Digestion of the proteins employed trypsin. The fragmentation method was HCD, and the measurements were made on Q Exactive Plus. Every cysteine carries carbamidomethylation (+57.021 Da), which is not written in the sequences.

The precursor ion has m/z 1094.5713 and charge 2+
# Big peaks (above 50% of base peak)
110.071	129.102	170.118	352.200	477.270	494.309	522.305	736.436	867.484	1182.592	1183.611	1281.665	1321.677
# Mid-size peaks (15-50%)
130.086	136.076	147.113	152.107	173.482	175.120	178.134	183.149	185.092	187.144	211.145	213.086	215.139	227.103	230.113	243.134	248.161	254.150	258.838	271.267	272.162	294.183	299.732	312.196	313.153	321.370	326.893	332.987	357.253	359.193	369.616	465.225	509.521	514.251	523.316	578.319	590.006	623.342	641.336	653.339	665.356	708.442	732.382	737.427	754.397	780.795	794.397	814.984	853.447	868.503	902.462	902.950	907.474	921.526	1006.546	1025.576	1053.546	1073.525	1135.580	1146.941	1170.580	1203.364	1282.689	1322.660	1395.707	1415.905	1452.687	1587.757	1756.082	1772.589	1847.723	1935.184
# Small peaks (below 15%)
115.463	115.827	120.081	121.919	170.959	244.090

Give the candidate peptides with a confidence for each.
LTGLHK[hydroxyisobutyryl]MWEVLESTTQTK (0.90)

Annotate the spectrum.
y1 147.11, y2 248.16, y4 477.27, y5 578.32, y6 665.36, y7 794.40, y8 907.47, y9 1006.55, y10 1135.58, y11 1321.68, y12 1452.69, y14++ 902.46, b2 215.14, b3 272.16, b5 522.31, b6 736.44, b7 867.48, b8 1053.55, b9 1182.59, b10 1281.67, b10++ 641.34, y1-H2O 129.10, y1-NH3 130.09, y3-NH3 359.19, b3-H2O 254.15, a2 187.14, a5 494.31, a6 708.44, int(TQ) 230.11, int(LE) 243.13, int(HK[hydroxyisobutyryl]) 352.20, imm H 110.07

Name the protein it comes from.
Spectrin beta chain, non-erythrocytic 1 (Sptbn1, Q62261), residues 1355 to 1372.

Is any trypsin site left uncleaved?
Missed cleavages: none.

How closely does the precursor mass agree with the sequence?
The mass error is +1.6 ppm, as the calculated m/z is 1094.5696.

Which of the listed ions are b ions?
b2, b3, b5, b6, b7, b8, b9 and b10.